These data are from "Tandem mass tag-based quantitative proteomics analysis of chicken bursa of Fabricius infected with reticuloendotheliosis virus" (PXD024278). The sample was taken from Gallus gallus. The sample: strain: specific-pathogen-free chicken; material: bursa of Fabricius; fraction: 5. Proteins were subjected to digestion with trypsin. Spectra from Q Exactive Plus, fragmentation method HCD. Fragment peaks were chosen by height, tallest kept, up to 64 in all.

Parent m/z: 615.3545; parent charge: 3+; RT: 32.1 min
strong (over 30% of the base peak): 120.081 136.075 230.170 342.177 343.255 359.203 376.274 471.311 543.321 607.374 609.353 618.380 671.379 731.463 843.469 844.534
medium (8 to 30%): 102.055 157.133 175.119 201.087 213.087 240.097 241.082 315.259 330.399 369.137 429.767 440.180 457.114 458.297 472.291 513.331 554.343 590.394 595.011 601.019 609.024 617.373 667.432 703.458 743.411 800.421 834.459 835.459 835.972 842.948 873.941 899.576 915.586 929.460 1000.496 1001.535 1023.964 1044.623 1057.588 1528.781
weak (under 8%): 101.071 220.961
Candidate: [+229.1629]-LQFILAEEQALPSR - 0.99
Elemental formula: C81[13C]4H139N20[15N]O24
Error: +0.6 ppm
Share of listed intensity explained: 63%
Neutral mass: 1843.042 Da
Order not shown by the fragments: P12-S13
What each peak is:
b3	618.380
b4	731.463
cleaved tag	230.170
y3	359.203
precursor-H2O³⁺	609.353
b2	471.311
b5	844.534
y5	543.321
b1	343.255
immonium F	120.081
y6	671.379
y3-NH3	342.177
y1	175.119
y4	472.291
b6	915.586
y8	929.460
y9	1000.496
y7	800.421
int(AE)	201.087
a1	315.259
immonium E	102.055
b7	1044.623
a3	590.394
immonium Q	101.071